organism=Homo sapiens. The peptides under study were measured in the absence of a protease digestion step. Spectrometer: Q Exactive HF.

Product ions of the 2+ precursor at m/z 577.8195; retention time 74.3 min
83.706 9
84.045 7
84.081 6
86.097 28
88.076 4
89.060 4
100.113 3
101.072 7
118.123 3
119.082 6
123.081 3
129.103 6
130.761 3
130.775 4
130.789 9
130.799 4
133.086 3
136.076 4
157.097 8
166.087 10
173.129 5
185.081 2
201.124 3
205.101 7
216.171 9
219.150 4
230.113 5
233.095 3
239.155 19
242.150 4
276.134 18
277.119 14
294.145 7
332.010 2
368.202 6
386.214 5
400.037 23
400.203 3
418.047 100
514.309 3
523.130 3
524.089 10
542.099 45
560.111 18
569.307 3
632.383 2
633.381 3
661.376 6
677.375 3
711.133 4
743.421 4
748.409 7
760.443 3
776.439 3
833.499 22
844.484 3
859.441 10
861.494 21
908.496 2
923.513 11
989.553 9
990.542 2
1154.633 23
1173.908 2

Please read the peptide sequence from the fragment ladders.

With m/z 577.8195 and charge 2+, the precursor has a neutral mass of 1153.624 Da.

b ions read from the N-terminal end; the starting point is a proton (1.007):
b2 230.113: +229.106 = a gap consistent with Q + T
b3 386.214: +156.101 = R
b4 514.309: +128.095 = K
b5 661.376: +147.067 = F
b6 748.409: +87.033 = S
b7 861.494: +113.085 = L/I
b8 989.553: +128.059 = Q
Going from the last b ion to the whole peptide (MH+ minus water): 147.07 = F

That gives <229.106>RKFSLQF; these steps do not settle the rest. Any L could be I.

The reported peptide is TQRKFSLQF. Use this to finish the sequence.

229.106 Da is TQ, whose residues add up to 229.106.
Whole peptide: calculated 1153.624 Da, measured 1153.624.

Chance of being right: 99%
Interpreted peaks: 86.097 = imm L/I, 1154.633 = parent, 833.499 = a7, 861.494 = b7, 276.134 = y2-H2O, 277.119 = y2-NH3, 166.087 = y1, 989.553 = b8, 84.045 = imm Q-NH3, 294.145 = y2, 748.409 = b6, 101.072 = imm Q, 661.376 = b5, 84.081 = imm K-NH3, 368.202 = b3-H2O, 230.113 = b2, 386.214 = b3, 569.307 = parent-NH3++, 633.381 = a5, 514.309 = b4, 908.496 = y7-NH3